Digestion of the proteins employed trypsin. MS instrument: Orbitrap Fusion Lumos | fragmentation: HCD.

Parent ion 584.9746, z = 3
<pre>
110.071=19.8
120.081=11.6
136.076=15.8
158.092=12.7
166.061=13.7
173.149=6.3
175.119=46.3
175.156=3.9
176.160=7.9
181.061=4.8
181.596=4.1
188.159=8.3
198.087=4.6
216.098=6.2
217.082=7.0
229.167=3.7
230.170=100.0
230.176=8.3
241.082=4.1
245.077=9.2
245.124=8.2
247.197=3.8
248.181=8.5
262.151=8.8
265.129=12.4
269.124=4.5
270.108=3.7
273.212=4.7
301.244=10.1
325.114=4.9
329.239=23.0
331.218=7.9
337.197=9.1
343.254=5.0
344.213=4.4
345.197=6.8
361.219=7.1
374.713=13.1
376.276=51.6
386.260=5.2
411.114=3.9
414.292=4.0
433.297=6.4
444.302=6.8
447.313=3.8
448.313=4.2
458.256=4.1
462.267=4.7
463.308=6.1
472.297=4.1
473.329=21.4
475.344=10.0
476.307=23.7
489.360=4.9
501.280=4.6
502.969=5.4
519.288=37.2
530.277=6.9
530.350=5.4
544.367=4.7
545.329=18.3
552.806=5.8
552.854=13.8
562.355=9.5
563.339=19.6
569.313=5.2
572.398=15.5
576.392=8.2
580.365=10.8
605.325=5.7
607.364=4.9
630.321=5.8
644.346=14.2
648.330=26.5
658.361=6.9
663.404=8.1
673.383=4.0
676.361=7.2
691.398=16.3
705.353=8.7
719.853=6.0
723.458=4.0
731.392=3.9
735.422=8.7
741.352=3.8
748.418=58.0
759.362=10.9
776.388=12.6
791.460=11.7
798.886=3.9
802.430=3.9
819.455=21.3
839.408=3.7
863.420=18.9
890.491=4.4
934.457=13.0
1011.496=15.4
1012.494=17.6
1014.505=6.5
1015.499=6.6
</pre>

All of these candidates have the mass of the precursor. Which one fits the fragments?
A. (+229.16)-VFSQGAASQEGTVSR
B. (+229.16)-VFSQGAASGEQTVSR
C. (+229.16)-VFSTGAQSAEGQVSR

Option A: (+229.16)-VFSQGAASQEGTVSR.

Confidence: 0.99
Matched peaks: 120.081 = F immonium, 158.092 = y1-NH3, 175.119 = y1, 230.170 = cleaved tag, 245.124 = y2-NH3, 262.151 = y2, 301.244 = a1, 329.239 = b1, 361.219 = y3, 448.313 = a2, 462.267 = y4, 476.307 = b2, 501.280 = y5-H2O, 519.288 = y5, 545.329 = b3-H2O, 563.339 = b3, 630.321 = y6-H2O, 648.330 = y6, 663.404 = a4, 673.383 = b4-H2O, 691.398 = b4, 731.392 = b5-NH3, 748.418 = b5, 759.362 = y7-NH3, 776.388 = y7, 791.460 = a6, 802.430 = b6-NH3, 819.455 = b6, 863.420 = y8, 890.491 = b7, 934.457 = y9